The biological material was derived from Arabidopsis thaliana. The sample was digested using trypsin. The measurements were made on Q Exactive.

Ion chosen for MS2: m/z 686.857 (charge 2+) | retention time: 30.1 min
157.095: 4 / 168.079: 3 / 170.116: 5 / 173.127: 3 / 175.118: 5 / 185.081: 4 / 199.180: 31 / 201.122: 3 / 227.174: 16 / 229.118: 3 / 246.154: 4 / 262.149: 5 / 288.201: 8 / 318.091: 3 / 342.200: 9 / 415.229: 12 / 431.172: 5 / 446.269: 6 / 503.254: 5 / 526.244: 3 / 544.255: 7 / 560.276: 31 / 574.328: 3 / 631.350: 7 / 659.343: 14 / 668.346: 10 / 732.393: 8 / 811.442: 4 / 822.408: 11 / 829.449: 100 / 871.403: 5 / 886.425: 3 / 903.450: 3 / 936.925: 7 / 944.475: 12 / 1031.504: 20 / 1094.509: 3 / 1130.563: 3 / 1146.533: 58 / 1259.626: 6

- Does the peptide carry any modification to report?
  No modifications to list.

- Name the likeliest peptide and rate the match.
  ILDSDPTGQALSR - 0.99

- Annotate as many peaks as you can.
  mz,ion
173.127,int. LS-CO
175.118,y1
199.180,a2
201.122,int. LS
227.174,b2
229.118,int. LD
262.149,y2
318.091,int. DSD
342.200,b3
415.229,y8 2+
431.172,int. LDSD
446.269,y4
526.244,b5-H2O
544.255,b5
574.328,y5
631.350,y6
732.393,y7
811.442,y8-H2O
829.449,y8
944.475,y9
1031.504,y10
1146.533,y11
1259.626,y12